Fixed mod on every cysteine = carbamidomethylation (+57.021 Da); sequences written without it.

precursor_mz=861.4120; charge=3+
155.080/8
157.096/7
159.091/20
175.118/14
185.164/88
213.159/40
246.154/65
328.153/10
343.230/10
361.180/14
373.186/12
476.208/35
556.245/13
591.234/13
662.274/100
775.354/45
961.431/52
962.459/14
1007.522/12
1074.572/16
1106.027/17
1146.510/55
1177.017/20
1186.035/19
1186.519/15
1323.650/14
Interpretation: LVCSADALHLENLGQWLADDDAR
Posterior probability: 99%
Elemental formula: C110H172N32O38S | Monoisotopic mass: 2581.2231 Da | Precursor error: -3.5 ppm | Backbone bonds with an ion: 11 of 22 | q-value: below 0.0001 | Protein's organism: Pseudomonas aeruginosa | Residues the ladder does not order: L1-V2, S4-L13, G14-Q15
What each peak is: 175.118 [y1], 246.154 [y2], 361.180 [y3], 476.208 [y4], 591.234 [y5], 662.274 [y6], 775.354 [y7], 961.431 [y8], 1146.510 [y10], 213.159 [b2], 373.186 [b3], 1177.017 [y21-NH3++], 185.164 [a2], 159.091 [Imm-W]

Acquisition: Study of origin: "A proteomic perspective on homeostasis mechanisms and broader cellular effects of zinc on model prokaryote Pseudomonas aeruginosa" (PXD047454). Sample from Pseudomonas aeruginosa PAO1. Conditions of this sample: material: cells; medium: M9 minimal medium; time: 16 h (mid-log phase). The peptides come from proteins digested with trypsin. The instrument used was Q Exactive.